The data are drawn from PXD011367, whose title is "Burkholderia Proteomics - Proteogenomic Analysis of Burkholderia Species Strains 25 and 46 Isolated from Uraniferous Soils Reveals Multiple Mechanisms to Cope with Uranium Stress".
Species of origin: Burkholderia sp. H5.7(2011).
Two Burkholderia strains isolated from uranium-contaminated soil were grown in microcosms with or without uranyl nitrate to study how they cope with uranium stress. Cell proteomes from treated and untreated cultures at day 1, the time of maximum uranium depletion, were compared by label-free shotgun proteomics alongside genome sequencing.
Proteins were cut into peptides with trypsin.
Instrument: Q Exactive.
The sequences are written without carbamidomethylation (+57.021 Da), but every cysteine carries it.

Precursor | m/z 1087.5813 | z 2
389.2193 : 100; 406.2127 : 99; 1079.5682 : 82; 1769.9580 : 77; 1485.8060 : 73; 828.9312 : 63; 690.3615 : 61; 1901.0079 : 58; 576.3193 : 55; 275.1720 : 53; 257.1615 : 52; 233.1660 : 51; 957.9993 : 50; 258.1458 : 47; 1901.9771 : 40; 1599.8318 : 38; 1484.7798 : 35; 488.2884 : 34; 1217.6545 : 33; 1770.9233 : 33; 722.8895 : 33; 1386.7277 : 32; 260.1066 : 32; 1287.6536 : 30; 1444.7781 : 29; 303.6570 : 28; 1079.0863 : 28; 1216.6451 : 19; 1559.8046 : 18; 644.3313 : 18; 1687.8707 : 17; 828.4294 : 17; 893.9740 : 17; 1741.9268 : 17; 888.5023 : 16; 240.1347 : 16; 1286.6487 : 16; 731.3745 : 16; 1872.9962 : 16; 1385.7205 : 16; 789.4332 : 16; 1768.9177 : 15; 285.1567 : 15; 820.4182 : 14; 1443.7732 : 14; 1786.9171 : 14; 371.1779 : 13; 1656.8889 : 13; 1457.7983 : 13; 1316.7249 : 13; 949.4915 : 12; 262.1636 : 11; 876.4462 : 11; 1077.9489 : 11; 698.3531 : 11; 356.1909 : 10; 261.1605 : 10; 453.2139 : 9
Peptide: FIQVQDQVGRDVVNGLMQK, 99%
Formula: C94H156N28O29S; Calculated mass: 2173.1314 Da; Cleavages seen: 12 of 18; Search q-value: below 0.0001; Observed mass: 2173.148 Da
Peak identities: y2 275.1720, y3 406.2127, y5 576.3193, y6 690.3615, y7 789.4332, y8 888.5023, y11 1216.6451, y13 1443.7732, b2 261.1605, b3 389.2193, b4 488.2884, b6 731.3745, b11 1286.6487, b12 1385.7205, b13 1484.7798, b15++ 828.4294, y2-H2O 257.1615, y2-NH3 258.1458, a2 233.1660, int(QVG) 285.1567, int(QVQ) 356.1909